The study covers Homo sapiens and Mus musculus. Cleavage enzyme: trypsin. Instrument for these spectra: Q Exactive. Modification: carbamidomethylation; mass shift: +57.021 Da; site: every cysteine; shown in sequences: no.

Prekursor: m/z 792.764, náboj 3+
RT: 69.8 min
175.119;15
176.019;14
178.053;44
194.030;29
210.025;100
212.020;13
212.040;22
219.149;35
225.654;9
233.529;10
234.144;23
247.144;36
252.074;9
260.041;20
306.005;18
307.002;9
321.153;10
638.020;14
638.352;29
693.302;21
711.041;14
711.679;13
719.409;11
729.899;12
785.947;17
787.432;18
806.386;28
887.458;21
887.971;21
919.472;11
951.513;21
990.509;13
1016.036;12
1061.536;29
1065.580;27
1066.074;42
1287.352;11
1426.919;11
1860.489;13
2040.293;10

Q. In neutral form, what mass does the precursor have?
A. A neutral mass of 2375.270 Da follows from (m/z − 1.00728) × 3.

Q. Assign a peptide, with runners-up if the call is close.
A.
- FVVEKAEQQKKAAIISAEGDSK, probability 0.99

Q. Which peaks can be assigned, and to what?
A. y2 (234.144), y7 (693.302), y8 (806.386), y9 (919.472), y10 (990.509), y11 (1061.536), y15(2+) (787.432), y17(2+) (887.458), y18(2+) (951.513), y19(2+) (1016.036), y20(2+) (1065.580), b2 (247.144), b14(2+) (785.947), a2 (219.149), y20(2+) iso1 (1066.074)

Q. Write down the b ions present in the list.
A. b2 and b14.

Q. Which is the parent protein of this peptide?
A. Prohibitin 1 (PHB1, P35232, Homo sapiens), residues 198 to 219; number of other genes with the same peptide: 1.

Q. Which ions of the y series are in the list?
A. y2, y7, y8, y9, y10, y11, y15, y17, y18, y19 and y20.